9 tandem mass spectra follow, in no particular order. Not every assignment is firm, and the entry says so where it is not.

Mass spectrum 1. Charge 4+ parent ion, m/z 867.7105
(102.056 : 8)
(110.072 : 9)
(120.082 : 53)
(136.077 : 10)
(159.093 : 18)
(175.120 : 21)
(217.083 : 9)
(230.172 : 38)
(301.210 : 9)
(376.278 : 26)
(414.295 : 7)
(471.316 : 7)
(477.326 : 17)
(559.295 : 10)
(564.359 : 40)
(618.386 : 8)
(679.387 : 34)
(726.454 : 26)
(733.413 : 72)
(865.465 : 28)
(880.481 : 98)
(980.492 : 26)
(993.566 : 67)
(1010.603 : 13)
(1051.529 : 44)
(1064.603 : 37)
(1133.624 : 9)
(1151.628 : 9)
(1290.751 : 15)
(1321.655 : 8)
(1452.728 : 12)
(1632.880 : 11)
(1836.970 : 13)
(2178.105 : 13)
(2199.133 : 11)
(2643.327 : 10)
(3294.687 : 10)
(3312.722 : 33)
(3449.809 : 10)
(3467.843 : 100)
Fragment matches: 175.120 is y1 +R, 726.454 is y6, 1010.603 is y9 +GQV, 2178.105 is y19, 559.295 is b3 +(+229.16)-DVD, 1290.751 is b7, 2643.327 is b19, 3467.843 is p, 102.056 is immonium E, 120.082 is immonium F, 136.077 is immonium Y, 230.172 is whole tag
Assignment: (+229.16)-DVDLFNK(+229.16)PEDISVMNPYGQVPILVER with a sodium ion in place of a proton (+21.982 Da) (unlocalised) (confidence 40%)
Measured neutral mass: 3466.813 Da

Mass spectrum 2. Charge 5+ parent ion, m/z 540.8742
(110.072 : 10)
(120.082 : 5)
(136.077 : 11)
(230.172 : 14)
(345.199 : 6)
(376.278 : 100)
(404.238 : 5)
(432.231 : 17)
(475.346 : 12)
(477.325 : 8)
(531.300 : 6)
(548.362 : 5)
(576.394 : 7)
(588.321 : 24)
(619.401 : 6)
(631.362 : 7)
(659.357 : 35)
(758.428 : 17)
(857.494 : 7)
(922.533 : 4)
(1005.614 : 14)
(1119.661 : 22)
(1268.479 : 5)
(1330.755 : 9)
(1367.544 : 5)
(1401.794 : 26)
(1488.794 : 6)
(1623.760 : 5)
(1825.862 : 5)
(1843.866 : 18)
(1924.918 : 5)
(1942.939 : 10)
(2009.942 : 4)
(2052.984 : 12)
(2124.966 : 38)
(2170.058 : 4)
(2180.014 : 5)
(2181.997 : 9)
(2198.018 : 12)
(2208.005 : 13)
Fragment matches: 376.278 is y1 +K(+229.16), 475.346 is y2 +V, 576.394 is y3 +T, 1843.866 is y14, 1942.939 is y15 +V, 2170.058 is y18 +GAV, 345.199 is b1 +(+229.16)-D, 432.231 is b2 +S, 531.300 is b3 +V, 588.321 is b4 +G, 659.357 is b5 +A, 758.428 is b6 +V, 857.494 is b7 +V, 1623.760 is b13, 2009.942 is b17, 2124.966 is b18 +D, 1825.862 is y14-H2O, 1924.918 is y15-H2O, 2208.005 is b19-H2O, 404.238 is a2, 631.362 is a5, 110.072 is immonium H, 136.077 is immonium Y, 230.172 is whole tag
Assignment: (+229.16)-DSVGAVVLGEYEHISEGDTVK(+229.16) with a calcium ion in place of two protons (+37.947 Da) (unlocalised) (confidence 90%)
Measured neutral mass: 2699.335 Da

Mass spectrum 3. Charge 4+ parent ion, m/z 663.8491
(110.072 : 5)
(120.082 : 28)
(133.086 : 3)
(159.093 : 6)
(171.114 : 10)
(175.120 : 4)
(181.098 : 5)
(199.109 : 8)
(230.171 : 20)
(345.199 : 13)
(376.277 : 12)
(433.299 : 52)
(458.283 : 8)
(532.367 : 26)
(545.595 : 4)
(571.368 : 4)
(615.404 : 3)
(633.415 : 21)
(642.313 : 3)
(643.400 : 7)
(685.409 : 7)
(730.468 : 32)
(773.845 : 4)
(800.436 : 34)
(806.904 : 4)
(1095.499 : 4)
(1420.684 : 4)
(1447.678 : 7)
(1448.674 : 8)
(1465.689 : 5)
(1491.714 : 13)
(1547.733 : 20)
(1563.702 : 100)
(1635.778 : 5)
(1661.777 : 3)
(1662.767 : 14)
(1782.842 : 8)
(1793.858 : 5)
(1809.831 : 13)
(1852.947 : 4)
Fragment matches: no assignments
Assignment: no reliable match
Measured neutral mass: 2651.367 Da

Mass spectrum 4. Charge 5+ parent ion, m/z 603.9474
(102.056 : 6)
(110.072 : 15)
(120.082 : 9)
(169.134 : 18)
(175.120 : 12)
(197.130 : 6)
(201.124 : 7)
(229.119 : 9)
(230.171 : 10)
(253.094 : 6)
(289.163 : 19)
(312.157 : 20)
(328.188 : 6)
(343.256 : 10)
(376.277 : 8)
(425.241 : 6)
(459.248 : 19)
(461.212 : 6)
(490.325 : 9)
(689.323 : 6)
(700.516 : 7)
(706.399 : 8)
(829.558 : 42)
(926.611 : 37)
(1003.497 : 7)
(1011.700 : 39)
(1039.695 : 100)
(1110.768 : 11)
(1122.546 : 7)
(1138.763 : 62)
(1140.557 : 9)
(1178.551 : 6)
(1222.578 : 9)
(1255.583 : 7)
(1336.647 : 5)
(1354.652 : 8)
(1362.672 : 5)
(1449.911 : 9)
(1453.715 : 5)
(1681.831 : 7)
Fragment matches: no assignments
Assignment: unknown
Measured neutral mass: 3014.701 Da

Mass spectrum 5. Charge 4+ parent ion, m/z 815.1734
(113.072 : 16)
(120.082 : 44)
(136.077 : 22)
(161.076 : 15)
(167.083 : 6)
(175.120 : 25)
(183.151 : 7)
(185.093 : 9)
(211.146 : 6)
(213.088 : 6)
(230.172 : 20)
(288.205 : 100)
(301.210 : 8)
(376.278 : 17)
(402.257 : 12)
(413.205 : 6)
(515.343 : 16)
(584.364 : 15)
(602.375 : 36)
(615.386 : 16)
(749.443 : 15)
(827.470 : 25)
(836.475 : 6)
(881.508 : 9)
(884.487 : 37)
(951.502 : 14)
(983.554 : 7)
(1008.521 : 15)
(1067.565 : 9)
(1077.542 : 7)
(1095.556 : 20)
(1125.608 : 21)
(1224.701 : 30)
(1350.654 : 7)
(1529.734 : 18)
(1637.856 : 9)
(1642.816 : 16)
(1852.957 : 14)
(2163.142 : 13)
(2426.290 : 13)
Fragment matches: 175.120 is y1 +R, 288.205 is y2 +I, 615.386 is y5 +VID, 827.470 is y7 +PD, 884.487 is y8 +G, 983.554 is y9 +V, 2163.142 is y20, 301.210 is b1 +(+229.16)-A, 402.257 is b2 +T, 515.343 is b3 +L, 602.375 is b4 +S, 749.443 is b5 +F, 836.475 is b6 +S, 951.502 is b7 +D, 1008.521 is b8 +G, 1095.556 is b9 +S, 1529.734 is b13, 1642.816 is b14 +L, 1852.957 is b16 +PI, 1067.565 is y10-NH3, 584.364 is b4-H2O, 1077.542 is b9-H2O, 167.083 is int(SP-H2O), 183.151 is int(LP-CO), 185.093 is int(SP), 211.146 is int(LP), 213.088 is int(PD), 120.082 is immonium F, 136.077 is immonium Y, 230.172 is whole tag
Assignment: (+229.16)-ATLSFSDGSPSVELPIYTGTVGPDVIDIR, carrying a sodium ion in place of a proton (+21.982 Da) at an undetermined site (confidence 90%)
Measured neutral mass: 3256.664 Da

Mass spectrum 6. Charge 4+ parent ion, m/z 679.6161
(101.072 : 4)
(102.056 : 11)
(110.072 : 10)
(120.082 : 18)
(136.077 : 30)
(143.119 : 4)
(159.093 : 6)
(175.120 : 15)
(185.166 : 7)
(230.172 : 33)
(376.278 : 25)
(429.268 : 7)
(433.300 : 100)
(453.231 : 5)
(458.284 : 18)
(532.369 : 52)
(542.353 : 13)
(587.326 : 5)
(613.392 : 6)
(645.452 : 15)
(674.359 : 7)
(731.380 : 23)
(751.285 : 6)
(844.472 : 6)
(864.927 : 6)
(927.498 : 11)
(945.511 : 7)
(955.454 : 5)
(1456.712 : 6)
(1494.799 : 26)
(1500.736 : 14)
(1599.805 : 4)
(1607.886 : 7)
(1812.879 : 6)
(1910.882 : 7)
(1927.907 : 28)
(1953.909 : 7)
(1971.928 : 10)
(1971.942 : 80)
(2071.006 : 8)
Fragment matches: 376.278 is y1 +K(+229.16), 433.300 is y2 +G, 532.369 is y3 +V, 645.452 is y4 +L, 1494.799 is y13, 1607.886 is y14 +I, 458.284 is b2 +(+229.16)-LD, 587.326 is b3 +E, 674.359 is b4 +S, 731.380 is b5 +G, 844.472 is b6 +I, 945.511 is b7 +T, 1500.736 is b12, 1599.805 is b13 +V, 1971.942 is b17, 2071.006 is b18 +V, 927.498 is b7-H2O, 1953.909 is b17-H2O, 102.056 is immonium E, 136.077 is immonium Y, 230.172 is whole tag
Assignment: (+229.16)-LDESGITYIGAEVEAGDVLVGK(+229.16) with a sodium ion in place of a proton (+21.982 Da) (unlocalised) (confidence 90%)
Measured neutral mass: 2714.435 Da

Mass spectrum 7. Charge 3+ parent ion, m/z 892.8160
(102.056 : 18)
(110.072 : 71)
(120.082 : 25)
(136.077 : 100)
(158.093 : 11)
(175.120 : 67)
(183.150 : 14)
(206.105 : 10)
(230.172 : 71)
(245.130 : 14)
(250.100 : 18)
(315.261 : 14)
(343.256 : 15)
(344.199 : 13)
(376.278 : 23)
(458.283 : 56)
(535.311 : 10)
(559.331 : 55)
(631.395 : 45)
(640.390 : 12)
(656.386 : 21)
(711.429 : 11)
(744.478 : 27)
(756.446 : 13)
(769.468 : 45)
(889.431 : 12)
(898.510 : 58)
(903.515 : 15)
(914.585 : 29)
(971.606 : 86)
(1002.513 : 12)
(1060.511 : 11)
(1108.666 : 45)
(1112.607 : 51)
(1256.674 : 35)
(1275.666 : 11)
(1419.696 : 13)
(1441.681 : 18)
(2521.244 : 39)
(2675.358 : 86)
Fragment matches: 175.120 is y1 +R, 631.395 is y5, 744.478 is y6 +L, 914.585 is y8 +GI, 971.606 is y9 +G, 343.256 is b1 +(+229.16)-I, 458.283 is b2 +D, 559.331 is b3 +T, 656.386 is b4 +P, 769.468 is b5 +I, 898.510 is b6 +E, 1112.607 is b8 +VD, 1275.666 is b9 +Y, 158.093 is y1-NH3, 1002.513 is y17-NH3 2+, 315.261 is a1, 245.130 is int(PF), 344.199 is int(PFV), 102.056 is immonium E, 110.072 is immonium H, 120.082 is immonium F, 136.077 is immonium Y, 230.172 is whole tag
Assignment: (+229.16)-IDTPIEVDYYNH(+15.99)GGILPFVLR (confidence 25%)
Measured neutral mass: 2675.426 Da

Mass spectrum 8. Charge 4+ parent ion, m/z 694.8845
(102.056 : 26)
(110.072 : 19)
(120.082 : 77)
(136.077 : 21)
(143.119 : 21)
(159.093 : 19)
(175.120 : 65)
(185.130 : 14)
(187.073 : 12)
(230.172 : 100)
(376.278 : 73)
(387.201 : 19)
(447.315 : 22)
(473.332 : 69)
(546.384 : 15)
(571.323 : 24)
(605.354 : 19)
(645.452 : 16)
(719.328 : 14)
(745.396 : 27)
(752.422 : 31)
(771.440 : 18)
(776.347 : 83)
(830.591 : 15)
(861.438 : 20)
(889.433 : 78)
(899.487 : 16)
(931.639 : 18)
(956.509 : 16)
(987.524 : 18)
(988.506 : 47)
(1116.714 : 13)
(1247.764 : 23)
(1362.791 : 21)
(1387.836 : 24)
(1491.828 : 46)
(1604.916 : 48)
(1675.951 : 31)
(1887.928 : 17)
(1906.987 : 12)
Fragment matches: 376.278 is y1 +K(+229.16), 473.332 is y2 +P, 830.591 is y3 +K(+229.16), 931.639 is y4 +T, 1116.714 is y6 +NA, 1247.764 is y7 +M, 1362.791 is y8 +D, 1491.828 is y9 +E, 1604.916 is y10 +I, 1675.951 is y11 +A, 719.328 is b4, 776.347 is b5 +G, 889.433 is b6 +I, 988.506 is b7 +V, 861.438 is a6, 185.130 is int(LA), 102.056 is immonium E, 230.172 is whole tag
Assignment: (+229.16)-DMQN(+0.98)GIVLAIEDMNATK(+229.16)PK(+229.16) (confidence 80%); or (+229.16)-DMQ(+0.98)NGIVLAIEDMNATK(+229.16)PK(+229.16) (confidence 15%)
Localization is not certain.
Measured neutral mass: 2775.509 Da

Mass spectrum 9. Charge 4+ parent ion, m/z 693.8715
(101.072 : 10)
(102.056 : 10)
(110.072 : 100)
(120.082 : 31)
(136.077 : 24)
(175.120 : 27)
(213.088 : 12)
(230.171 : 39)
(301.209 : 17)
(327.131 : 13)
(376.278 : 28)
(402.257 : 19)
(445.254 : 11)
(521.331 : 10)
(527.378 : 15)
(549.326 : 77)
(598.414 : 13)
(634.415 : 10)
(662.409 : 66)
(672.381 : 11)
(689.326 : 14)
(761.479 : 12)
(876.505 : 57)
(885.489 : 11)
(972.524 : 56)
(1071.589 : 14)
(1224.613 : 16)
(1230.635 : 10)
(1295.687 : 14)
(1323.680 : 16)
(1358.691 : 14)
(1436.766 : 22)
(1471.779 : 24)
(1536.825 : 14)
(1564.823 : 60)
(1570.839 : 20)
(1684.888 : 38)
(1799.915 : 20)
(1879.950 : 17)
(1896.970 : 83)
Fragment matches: 175.120 is y1 +R, 445.254 is y4 +NVG, 672.381 is y6 +NL, 885.489 is y8 +VN, 972.524 is y9 +S, 1071.589 is y10 +V, 1799.915 is y16, 1896.970 is y17 +P, 301.209 is b1 +(+229.16)-A, 402.257 is b2 +T, 549.326 is b3 +F, 662.409 is b4 +I, 761.479 is b5 +V, 876.505 is b6 +D, 1224.613 is b9 +PD(+21.98)N, 1323.680 is b10 +V, 1436.766 is b11 +I, 1564.823 is b12 +Q, 1879.950 is y17-NH3, 521.331 is a3, 634.415 is a4, 1295.687 is a10, 1536.825 is a12, 213.088 is int(DP), 689.326 is int(PD(+21.98)NVIQ), 101.072 is immonium Q, 110.072 is immonium H, 120.082 is immonium F, 230.171 is whole tag
Assignment: (+229.16)-ATFIVDPDNVIQHVSVNNLNVGR with a sodium ion in place of a proton (+21.982 Da); the site is not settled (confidence 90%)
Measured neutral mass: 2771.457 Da

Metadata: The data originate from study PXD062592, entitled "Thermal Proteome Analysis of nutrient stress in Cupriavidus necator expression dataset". Derived from Cupriavidus necator H16. Enzymatic digestion was performed using trypsin. Instrument for these spectra: Q Exactive. Fragment peaks have been charge-reduced to 1+ wherever their charge could be determined.